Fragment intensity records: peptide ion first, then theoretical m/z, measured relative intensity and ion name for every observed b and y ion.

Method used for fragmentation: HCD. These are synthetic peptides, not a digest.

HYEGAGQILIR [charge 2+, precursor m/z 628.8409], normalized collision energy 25
(175.12 90) = y1
(288.20 50) = y2
(301.13 999) = b2
(401.29 30) = y3
(428.70 10) = b8++
(430.17 140) = b3
(487.19 20) = b4
(514.37 20) = y4
(558.23 60) = b5
(560.31 90) = y10++
(615.25 10) = b6
(642.43 20) = y5
(699.45 100) = y6
(743.31 20) = b7
(770.49 40) = y7
(827.51 280) = y8
(856.39 20) = b8
(956.55 709) = y9
(969.48 30) = b9
(1082.56 30) = b10
(1119.62 320) = y10

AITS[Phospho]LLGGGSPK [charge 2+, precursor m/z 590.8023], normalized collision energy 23
(147.11 100) = y1
(185.13 320) = b2
(244.17 220) = y2
(286.18 120) = b3
(331.20 110) = y3
(388.22 50) = y4
(445.24 150) = y5
(498.74 799) = y10++
(502.26 999) = y6
(555.28 90) = y11++
(566.26 130) = b5
(615.35 599) = y7
(679.34 120) = b6
(728.43 90) = y8
(736.36 70) = b7
(850.41 30) = b9
(895.43 180) = y9
(937.44 60) = b10
(996.48 539) = y10

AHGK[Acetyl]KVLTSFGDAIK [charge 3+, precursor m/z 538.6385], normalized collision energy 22
(147.11 70) = y1
(209.10 300) = b2
(260.20 10) = y2
(282.67 10) = b5++
(331.23 80) = y3
(332.20 100) = b6++
(388.74 380) = b7++
(419.72 50) = y8++
(436.23 20) = b4
(439.27 130) = b8++
(476.26 20) = y9++
(482.78 50) = b9++
(503.28 90) = y5
(556.32 50) = b10++
(564.33 30) = b5
(589.84 40) = y11++
(642.34 190) = b12++
(650.35 80) = y6
(663.39 30) = b6
(674.90 20) = y12++
(677.86 170) = b13++
(703.41 999) = y13++
(734.40 100) = b14++
(737.38 200) = y7
(771.94 20) = y14++
(776.48 40) = b7
(838.43 320) = y8
(951.51 90) = y9
(1050.58 10) = y10

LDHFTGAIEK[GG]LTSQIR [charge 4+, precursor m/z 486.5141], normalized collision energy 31
(175.12 160) = y1
(229.12 20) = b2
(252.15 40) = y4++
(288.20 230) = y2
(302.67 40) = y5++
(307.65 20) = b5++
(336.16 30) = b6++
(359.22 10) = y6++
(366.18 140) = b3
(371.68 40) = b7++
(401.23 20) = y9+++
(409.54 10) = b10+++
(416.26 250) = y3
(428.22 20) = b8++
(480.29 290) = y7++
(492.74 20) = b9++
(503.29 789) = y4
(513.25 90) = b4
(544.81 200) = y8++
(601.35 160) = y9++
(604.34 999) = y5
(610.65 40) = y15+++
(613.81 70) = b10++
(614.29 110) = b5
(636.87 10) = y10++
(665.38 30) = y11++
(670.35 20) = b11++
(671.31 260) = b6
(717.43 549) = y6
(742.35 999) = b7
(855.44 160) = b8
(959.56 70) = y7
(984.48 70) = b9
(1088.61 30) = y8

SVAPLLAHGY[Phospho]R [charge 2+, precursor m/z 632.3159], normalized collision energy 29
(175.12 20) = y1
(187.11 190) = b2
(258.14 80) = b3
(355.20 30) = b4
(398.68 50) = y6++
(418.15 10) = y2
(455.22 30) = y7++
(468.28 20) = b5
(475.17 100) = y3
(503.75 999) = y8++
(539.27 539) = y9++
(581.37 20) = b6
(588.80 10) = y10++
(612.23 200) = y4
(652.40 10) = b7
(683.27 240) = y5
(789.46 10) = b8
(796.35 150) = y6
(909.43 60) = y7
(1006.49 320) = y8
(1077.52 90) = y9

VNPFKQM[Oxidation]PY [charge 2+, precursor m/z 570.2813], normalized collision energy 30
(214.12 290) = b2
(279.13 400) = y2
(426.17 40) = y3
(463.73 999) = y7++
(520.75 50) = y8++
(554.23 30) = y4
(682.32 100) = y5
(829.39 80) = y6
(861.43 60) = b7
(926.44 500) = y7

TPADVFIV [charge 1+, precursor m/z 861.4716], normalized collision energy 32
(199.11 120) = b2
(231.17 30) = y2
(270.14 140) = b3
(385.17 999) = b4
(484.24 759) = b5
(631.31 480) = b6
(744.39 140) = b7

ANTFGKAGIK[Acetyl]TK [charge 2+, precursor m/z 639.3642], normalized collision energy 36
(147.11 200) = y1
(186.09 799) = b2
(248.16 400) = y2
(287.14 539) = b3
(394.26 70) = y7++
(418.27 589) = y3
(422.77 140) = y8++
(491.22 20) = b5
(496.30 220) = y9++
(531.35 100) = y4
(546.82 190) = y10++
(588.37 539) = y5
(603.85 110) = y11++
(619.32 20) = b6
(659.41 969) = y6
(690.36 80) = b7
(747.38 60) = b8
(787.50 260) = y7
(844.53 999) = y8
(860.46 80) = b9
(991.59 460) = y9
(1030.57 10) = b10
(1092.64 190) = y10

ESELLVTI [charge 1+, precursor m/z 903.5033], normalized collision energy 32
(132.10 40) = y1
(217.08 270) = b2
(233.15 240) = y2
(332.22 50) = y3
(346.12 959) = b3
(459.21 999) = b4
(572.29 579) = b5
(772.41 110) = b7

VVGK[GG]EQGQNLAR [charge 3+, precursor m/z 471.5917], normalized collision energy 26
(175.12 50) = y1
(199.14 200) = b2
(246.16 80) = y2
(301.17 10) = y5++
(359.24 50) = y3
(473.28 150) = y4
(579.30 130) = y9++
(584.31 10) = b10++
(601.34 50) = y5
(607.82 999) = y10++
(657.35 260) = y11++
(658.36 190) = y6
(786.42 90) = y7
(915.46 130) = y8